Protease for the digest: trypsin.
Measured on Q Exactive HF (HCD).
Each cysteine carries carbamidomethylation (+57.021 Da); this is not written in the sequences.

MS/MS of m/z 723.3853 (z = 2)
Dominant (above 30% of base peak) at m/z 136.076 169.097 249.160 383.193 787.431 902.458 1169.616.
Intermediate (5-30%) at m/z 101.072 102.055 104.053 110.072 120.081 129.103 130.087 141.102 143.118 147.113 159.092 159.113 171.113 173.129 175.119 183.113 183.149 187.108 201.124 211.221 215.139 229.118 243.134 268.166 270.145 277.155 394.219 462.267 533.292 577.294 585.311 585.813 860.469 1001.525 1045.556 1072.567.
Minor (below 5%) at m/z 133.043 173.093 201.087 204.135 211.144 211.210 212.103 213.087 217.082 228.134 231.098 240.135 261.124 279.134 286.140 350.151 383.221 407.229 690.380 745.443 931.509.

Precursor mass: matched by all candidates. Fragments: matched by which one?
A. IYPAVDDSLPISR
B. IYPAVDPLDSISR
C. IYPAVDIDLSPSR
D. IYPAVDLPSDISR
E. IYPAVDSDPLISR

Choice B (IYPAVDPLDSISR).

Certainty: 99%
Labelled peaks:
- y7, 787.431
- int(PA), 169.097
- immonium Y, 136.076
- y8, 902.458
- y11, 1169.616
- int(PAVD), 383.193
- a2, 249.160
- y9, 1001.525
- int(PA-CO), 141.102
- y11++ isotope, 585.813
- y11++, 585.311
- int(PAV), 268.166
- y10, 1072.567
- y4, 462.267
- int(SI), 201.124
- int(SI-CO), 173.129
- int(AV-CO), 143.118
- b2, 277.155
- y1, 175.119
- y5, 577.294
- int(SI-H2O), 183.113
- int(AV), 171.113
- int(LD), 229.118
- y7++, 394.219
- int(PL-CO), 183.149
- int(AVD), 286.140
- int(YP), 261.124
- int(PL), 211.144
- int(DP), 213.087
- y6, 690.380